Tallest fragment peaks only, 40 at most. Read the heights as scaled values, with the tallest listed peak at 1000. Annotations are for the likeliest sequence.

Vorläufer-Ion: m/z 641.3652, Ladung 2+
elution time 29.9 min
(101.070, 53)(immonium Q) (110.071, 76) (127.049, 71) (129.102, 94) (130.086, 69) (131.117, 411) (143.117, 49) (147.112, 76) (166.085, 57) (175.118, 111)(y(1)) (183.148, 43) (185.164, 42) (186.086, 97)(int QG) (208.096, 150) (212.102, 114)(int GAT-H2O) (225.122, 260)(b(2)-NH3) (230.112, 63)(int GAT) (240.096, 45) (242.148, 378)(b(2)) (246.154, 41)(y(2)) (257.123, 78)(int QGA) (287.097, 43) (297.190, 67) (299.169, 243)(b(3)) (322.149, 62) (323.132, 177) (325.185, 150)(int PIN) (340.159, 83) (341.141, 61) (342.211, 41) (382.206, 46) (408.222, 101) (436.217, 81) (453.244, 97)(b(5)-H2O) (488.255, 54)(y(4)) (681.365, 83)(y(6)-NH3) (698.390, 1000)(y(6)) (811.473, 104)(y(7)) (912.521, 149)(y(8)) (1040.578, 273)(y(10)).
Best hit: IQGATIPINQAR
Assignment confidence: 99%
Modifications: none
Chemical formula: C55H96N18O17
Monoisotopic mass: 1280.7201 Da
Explained intensity: 63%
Backbone bonds with an ion: 8 of 11
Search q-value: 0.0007
Measured neutral mass: 1280.716 Da
Stretches of unproven order: I1-Q2, P7-I8, N9-Q10

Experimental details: Runs compare knockout and wild-type samples across two acquisition batches. The later batch pairs liver and lung samples from individual knockout and wild-type animals; the earlier batch splits samples into H and L groups. Enzyme used for proteolysis: trypsin. Fragment ions were generated by HCD.